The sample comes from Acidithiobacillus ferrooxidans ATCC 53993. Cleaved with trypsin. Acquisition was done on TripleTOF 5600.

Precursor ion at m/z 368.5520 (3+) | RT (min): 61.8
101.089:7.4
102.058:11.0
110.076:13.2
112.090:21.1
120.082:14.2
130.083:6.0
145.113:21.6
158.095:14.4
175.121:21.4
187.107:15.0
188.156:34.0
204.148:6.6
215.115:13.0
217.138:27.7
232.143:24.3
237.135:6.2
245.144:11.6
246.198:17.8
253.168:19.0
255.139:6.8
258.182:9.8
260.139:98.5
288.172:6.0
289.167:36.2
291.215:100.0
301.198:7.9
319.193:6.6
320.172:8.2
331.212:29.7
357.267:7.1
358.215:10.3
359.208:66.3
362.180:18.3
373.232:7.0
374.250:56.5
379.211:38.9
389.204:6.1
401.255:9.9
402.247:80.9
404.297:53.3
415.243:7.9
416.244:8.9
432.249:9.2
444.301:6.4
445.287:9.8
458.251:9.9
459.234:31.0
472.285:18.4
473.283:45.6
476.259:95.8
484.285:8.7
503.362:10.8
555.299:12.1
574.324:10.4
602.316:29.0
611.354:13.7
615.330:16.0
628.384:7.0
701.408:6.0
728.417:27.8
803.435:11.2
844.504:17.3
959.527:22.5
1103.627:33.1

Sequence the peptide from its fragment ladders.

From precursor m/z 368.5520 and charge 3+, the neutral mass comes to 1102.634 Da.

Series: y; read from: C-terminus; start: water plus a proton (19.018):
y1 175.121: +156.103 = R
y2 232.143: +57.022 = G
y3 379.211: +147.068 = F
y4 476.259: +97.048 = P
y(n) 844.504: +368.245 = residues not identified by this step
Whole peptide (MH+) minus the last y ion: 259.14 = D with the terminal +144.10

b ions: N-terminus first, starting mass one proton (1.007):
b1 260.139: +259.132 = D with the terminal +144.10
b2 359.208: +99.069 = V
b3 472.285: +113.077 = L/I
b4 628.384: +156.099 = R

matched_peptide = [iTRAQ4plex]-DVLRPFGR; calculated_mass = 1102.637 Da. Note that the steps do not separate L from I.

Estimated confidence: confident, 99%
Annotated peaks: {"120.082": "imm F", "158.095": "y1-NH3", "175.121": "y1", "215.115": "y2-NH3", "232.143": "y2", "260.139": "b1", "331.212": "a2", "359.208": "b2", "362.180": "y3-NH3", "373.232": "y6^2+", "379.211": "y3", "444.301": "a3", "458.251": "y4-H2O", "459.234": "y4-NH3", "472.285": "b3", "476.259": "y4", "611.354": "b4-NH3", "615.330": "y5-NH3", "628.384": "b4", "728.417": "y6-NH3", "844.504": "y7"}